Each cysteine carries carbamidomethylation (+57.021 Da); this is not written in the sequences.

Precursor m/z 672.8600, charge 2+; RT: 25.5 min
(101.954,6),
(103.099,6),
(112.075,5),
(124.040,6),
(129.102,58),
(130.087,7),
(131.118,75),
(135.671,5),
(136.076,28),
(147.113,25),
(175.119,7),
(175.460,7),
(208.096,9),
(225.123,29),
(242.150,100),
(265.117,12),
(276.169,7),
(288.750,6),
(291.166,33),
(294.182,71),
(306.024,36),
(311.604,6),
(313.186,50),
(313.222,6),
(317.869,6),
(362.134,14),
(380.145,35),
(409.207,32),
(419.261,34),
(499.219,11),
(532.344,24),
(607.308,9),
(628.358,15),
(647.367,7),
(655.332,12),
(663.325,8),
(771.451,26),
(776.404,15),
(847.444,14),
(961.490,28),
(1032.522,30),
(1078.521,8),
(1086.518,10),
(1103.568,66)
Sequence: LQAANAEDIKSGK - 99%
Monoisotopic mass: 1343.7045 Da
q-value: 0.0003
Protein: Nucleobindin-1 (NUCB1, Q02818)
Protein positions: 72-84
Taxon: Homo sapiens
Order not shown by the fragments: L1-Q2, S11-G12
Labelled peaks:
147.113 → y1
291.166 → y3
419.261 → y4
532.344 → y5
647.367 → y6
776.404 → y7
847.444 → y8
961.490 → y9
1032.522 → y10
1103.568 → y11
242.150 → b2
313.186 → b3
129.102 → y1-H2O
130.087 → y1-NH3
607.308 → y12-H2O^2
225.123 → b2-NH3

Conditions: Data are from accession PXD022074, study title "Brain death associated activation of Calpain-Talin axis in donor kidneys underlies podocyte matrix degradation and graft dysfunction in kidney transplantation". The biological material was derived from Homo sapiens. Sample conditions: run type: fraction series; material: kidney cortex biopsy, pooled; fraction: gel slice 12. Proteins were digested with trypsin. Spectra from Q Exactive HF.